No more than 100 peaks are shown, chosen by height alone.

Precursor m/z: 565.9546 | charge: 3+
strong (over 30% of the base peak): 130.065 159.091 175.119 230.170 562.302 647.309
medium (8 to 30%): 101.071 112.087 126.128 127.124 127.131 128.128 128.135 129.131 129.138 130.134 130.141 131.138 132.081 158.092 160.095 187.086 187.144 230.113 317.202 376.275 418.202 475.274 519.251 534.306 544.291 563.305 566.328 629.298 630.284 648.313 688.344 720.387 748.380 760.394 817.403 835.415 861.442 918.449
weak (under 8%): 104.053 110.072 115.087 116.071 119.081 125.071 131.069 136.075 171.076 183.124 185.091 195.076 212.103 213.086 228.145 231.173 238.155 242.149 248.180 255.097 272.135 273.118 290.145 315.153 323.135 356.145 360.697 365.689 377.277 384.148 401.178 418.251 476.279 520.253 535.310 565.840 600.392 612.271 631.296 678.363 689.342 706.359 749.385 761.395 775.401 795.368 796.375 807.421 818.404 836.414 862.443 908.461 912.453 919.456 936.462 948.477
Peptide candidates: {"[+229.1629]-STGSWSTLQTQDR": "high, 99%"}
Formula: C68[13C]4H115N20[15N]O26
Matched intensity: 74%
Backbone bonds with an ion: 12 of 12
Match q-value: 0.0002
Neutral mass: 1694.842 Da
Peaks accounted for: imm W = 159.09; b4 = 562.30; y1 = 175.12; intact tag = 230.17; y5 = 647.31; y4 = 519.25; a4 = 534.31; reporter ion = 131.14; b3 = 475.27; reporter ion = 129.13; y6 = 760.39; b6-H2O = 817.40; reporter ion = 127.13; y5-NH3 = 630.28; reporter ion = 130.14; reporter ion = 129.14; reporter ion = 126.13; reporter ion = 128.13; b5 = 748.38; reporter ion = 127.12; reporter ion = 128.14; reporter ion = 130.13; b4 iso1 = 563.31; b4-H2O = 544.29; b7-H2O = 918.45; a5 = 720.39; imm R-NH3 = 112.09; y5-H2O = 629.30; y7 = 861.44; y1-NH3 = 158.09; b1 = 317.20; imm Q = 101.07; imm W iso1 = 160.10; internal QT = 230.11; y3 = 418.20; b6 = 835.42; y5 iso1 = 648.31; b2 = 418.25; y8 = 948.48; internal QT-H2O = 212.10; y2-H2O = 272.14; y2-NH3 = 273.12; y2 = 290.15; b7 = 936.46; y6 iso1 = 761.40; b6-H2O iso1 = 818.40; y4 iso1 = 520.25; y3-NH3 = 401.18; b7-H2O iso1 = 919.46; y5-H2O++ = 315.15; b3 iso1 = 476.28; intact tag iso1 = 231.17; internal LQ = 242.15; y11-NH3++ = 631.30; a4 iso1 = 535.31; b5 iso1 = 749.39; y7 iso1 = 862.44; a6 = 807.42; a7 = 908.46; b6 iso1 = 836.41

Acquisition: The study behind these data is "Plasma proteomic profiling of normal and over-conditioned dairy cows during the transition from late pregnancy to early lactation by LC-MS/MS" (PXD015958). Sampled organism(s): Bos taurus. Plasma proteins reduced (DTT), alkylated (IAA), acetone-precipitated, trypsin-digested, TMT 10plex labelled with a pooled internal standard (126); nano-LC C18 120 min gradient, Q Exactive Plus, positive mode, DDA Top8, HCD. Experimental condition: strain: Holstein; material: blood plasma. Digestion enzyme: trypsin. The instrument used was Q Exactive Plus.